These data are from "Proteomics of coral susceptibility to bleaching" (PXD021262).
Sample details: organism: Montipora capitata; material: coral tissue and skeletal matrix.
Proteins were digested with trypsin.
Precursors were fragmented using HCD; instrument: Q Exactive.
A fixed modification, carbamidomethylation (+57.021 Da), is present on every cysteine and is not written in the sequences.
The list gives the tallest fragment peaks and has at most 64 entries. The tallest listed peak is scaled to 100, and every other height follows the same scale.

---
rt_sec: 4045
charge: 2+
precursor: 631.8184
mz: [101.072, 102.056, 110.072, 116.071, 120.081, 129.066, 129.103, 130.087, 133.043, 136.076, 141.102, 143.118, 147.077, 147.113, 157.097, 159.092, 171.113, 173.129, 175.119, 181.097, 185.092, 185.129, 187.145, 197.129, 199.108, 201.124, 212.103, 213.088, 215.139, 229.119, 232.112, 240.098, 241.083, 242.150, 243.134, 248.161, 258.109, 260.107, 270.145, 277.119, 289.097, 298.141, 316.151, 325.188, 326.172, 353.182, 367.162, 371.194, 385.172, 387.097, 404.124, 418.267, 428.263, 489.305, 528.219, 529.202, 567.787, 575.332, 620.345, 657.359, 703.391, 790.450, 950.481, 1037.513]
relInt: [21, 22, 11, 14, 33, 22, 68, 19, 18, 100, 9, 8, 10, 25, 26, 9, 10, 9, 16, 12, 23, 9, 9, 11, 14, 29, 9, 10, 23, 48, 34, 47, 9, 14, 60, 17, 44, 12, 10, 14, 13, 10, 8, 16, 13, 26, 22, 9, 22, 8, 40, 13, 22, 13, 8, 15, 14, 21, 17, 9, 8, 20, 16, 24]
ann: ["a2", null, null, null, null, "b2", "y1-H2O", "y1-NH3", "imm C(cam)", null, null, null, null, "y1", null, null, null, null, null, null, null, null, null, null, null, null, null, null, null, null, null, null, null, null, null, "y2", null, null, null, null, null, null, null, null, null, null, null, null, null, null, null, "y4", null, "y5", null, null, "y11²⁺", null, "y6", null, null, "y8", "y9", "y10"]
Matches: {"GAPSCGLMAGLTK": "99%"}
PTMs: only the fixed ones